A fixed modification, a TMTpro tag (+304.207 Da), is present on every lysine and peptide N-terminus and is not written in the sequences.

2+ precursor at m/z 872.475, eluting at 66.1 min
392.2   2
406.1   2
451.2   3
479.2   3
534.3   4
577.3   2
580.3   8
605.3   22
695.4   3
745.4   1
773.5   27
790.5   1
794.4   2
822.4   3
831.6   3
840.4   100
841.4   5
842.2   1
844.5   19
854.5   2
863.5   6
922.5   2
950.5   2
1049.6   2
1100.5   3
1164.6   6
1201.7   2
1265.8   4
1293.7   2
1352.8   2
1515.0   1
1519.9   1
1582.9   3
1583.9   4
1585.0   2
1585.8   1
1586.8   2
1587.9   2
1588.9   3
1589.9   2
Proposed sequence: SSPM(+15.99)VQVDEK
Probability correct: 90%
Mods: oxidation on M4
Backbone bonds with an ion: 5 of 9
Protein's organism: Mus musculus
Observed mass: 1742.935 Da
Residues the ladder does not order: S1-S2, P3-V5, E9-K10
Fragment annotation:
479.2: b2
580.3: y2
794.4: y4
822.4: b5
863.5: parent-18^2
950.5: b6
1049.6: b7
1164.6: b8
1265.8: y8

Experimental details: Sample source (organism): Mus musculus. The study asks how acute loss of H3K4me3, induced by auxin-triggered degradation of the SET1/COMPASS subunit DPY30 in mouse embryonic stem cells, affects RNA polymerase II transcription. In this dataset the RNA polymerase II interactome is compared between DMSO-treated (0 h) and auxin-treated (8 h) DPY30-mAID cells, using RNA polymerase II and IgG immunoprecipitations quantified together by TMTpro multiplexing. Conditions of this sample: strain: E14 embryonic stem cells, DPY30-mAID; material: cells; extract: immunoprecipitate; mixed conditions: vehicle (DMSO) 0 h and auxin 8 h; anti-RNA polymerase II and IgG control pull-downs. The digestion used trypsin. Spectra were acquired by CID fragmentation; the instrument was Orbitrap Fusion Lumos. MS2 resolution: low (0.5 m/z tolerance).